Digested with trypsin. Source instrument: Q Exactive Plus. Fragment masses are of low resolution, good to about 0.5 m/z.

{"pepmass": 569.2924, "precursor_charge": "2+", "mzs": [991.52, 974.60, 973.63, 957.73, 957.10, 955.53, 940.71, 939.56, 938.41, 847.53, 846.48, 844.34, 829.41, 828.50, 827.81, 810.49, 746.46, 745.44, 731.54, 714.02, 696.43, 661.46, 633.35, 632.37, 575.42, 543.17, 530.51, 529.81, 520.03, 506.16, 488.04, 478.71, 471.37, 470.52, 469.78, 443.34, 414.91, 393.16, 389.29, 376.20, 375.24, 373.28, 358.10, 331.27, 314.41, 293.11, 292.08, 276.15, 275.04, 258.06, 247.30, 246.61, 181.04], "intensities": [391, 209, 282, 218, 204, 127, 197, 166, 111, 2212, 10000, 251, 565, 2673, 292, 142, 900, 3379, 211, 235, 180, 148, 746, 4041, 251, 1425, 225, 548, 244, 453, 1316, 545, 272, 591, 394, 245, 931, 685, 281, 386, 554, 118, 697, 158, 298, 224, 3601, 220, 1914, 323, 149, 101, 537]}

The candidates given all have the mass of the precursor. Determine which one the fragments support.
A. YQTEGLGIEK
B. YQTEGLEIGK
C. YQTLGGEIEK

Selected: C, YQTLGGEIEK. Matched b and y ions stand at 10 for A, 8 for B and 13 for C.

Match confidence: confident
Fragment ions:
  275.04 b2-17
  276.15 y2
  292.08 b2
  375.24 b3-18
  389.29 y3
  393.16 b3
  414.91 y8-18(2+)
  488.04 y9(2+)
  506.16 b4
  575.42 y5
  632.37 y6
  633.35 y6 isotope
  745.44 y7
  746.46 y7 isotope
  828.50 y8-18
  844.34 b8-18
  846.48 y8
  847.53 y8 isotope
  973.63 b9-18
  991.52 b9